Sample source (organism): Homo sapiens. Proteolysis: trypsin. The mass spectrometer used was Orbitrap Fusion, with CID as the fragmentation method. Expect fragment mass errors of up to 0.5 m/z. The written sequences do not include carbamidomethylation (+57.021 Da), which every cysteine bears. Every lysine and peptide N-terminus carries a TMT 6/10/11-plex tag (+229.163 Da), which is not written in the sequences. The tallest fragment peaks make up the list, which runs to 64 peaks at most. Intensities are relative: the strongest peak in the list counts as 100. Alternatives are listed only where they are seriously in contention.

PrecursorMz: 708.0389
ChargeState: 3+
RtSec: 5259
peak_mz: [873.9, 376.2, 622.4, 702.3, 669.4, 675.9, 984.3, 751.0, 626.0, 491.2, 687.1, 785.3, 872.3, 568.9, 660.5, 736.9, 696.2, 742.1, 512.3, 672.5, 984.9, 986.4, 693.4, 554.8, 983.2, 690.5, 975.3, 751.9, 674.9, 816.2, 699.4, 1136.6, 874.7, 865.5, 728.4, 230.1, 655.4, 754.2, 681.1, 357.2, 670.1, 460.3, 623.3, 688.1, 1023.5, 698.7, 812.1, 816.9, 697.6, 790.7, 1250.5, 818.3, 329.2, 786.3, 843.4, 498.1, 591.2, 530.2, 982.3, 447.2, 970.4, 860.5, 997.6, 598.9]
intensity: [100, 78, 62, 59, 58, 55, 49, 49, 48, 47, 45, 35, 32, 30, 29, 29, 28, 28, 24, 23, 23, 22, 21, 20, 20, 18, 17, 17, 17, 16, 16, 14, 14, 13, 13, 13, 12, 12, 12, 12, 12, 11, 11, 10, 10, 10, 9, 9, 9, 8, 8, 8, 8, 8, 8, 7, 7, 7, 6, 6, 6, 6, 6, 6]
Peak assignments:
- y1 +K, 376.2
- y2 +N(+0.98), 491.2
- y3 +M, 622.4
- y4 +Y, 785.3
- y5 +S, 872.3
- y6 +N, 986.4
- y11++, 818.3
- b4++, 357.2
- b5 +F, 860.5
- b6 +Y, 1023.5
- b6++, 512.3
- b7 +L, 1136.6
- b7++, 568.9
- b8 +N, 1250.5
- b8++, 626.0
- b9++ +S, 669.4
- b10++ +Y, 751.0
- b11++ +M, 816.2
- b12++ +N(+0.98), 873.9
- b5-NH3, 843.4
- b9-H2O++, 660.5
- b10-H2O++, 742.1
- p-H2O+++, 702.3
- y3 13C, 623.3
- y4 13C, 786.3
Proposed peptide: TRPEFYLNSYMN(+0.98)K
Match confidence: 99%
Modified residues: deamidation on N12
Formula: C91[13C]8H150N20[15N]2O27S
Error: -1.0 ppm
Intensity explained: 56%
Protein match: Collagen alpha-3(VI) chain (COL6A3, P12111)
Order not fixed by the main ion series: T1-R2, P3-E4